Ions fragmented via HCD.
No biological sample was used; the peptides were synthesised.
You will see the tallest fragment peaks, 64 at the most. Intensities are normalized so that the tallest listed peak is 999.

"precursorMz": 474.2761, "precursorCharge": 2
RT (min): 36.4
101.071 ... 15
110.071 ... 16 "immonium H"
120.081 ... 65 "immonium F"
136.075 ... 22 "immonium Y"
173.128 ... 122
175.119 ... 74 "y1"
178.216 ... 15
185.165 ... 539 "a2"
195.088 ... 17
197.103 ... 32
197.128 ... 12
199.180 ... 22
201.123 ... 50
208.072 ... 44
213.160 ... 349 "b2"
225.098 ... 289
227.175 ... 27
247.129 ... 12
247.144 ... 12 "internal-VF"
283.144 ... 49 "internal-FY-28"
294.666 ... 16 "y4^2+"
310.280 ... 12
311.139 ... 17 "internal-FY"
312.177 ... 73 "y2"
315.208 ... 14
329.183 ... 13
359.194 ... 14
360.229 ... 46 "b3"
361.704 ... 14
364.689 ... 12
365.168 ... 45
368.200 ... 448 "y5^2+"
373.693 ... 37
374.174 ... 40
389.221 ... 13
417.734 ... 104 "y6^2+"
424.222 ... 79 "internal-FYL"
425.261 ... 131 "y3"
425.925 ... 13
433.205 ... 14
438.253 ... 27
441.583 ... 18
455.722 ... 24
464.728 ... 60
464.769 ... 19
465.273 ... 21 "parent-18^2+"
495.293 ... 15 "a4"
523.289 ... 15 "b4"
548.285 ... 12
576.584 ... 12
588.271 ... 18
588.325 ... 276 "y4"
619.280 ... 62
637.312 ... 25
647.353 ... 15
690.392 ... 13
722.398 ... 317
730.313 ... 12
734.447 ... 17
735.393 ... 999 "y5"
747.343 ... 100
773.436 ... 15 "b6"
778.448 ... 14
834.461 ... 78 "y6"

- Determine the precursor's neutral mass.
  Take the m/z, subtract 1.00728, multiply what remains by 2, and you get 946.538 Da.

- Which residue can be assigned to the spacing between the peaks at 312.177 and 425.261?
  A residue mass of 113.084, that of leucine or isoleucine (L/I), matches the observed gap of 113.084.

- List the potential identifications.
  LVFYLHR
Match confidence: 99%

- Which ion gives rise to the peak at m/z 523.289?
  The m/z 523.289 peak is b4, meaning the first 4 residues (LVFY), charge 1+.

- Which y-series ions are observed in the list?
  y1, y2, y3, y4, y5 and y6.

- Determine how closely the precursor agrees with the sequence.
  m/z calculated: 474.2767. Resulting error: -1.3 ppm.

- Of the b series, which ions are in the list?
  b2, b3, b4 and b6.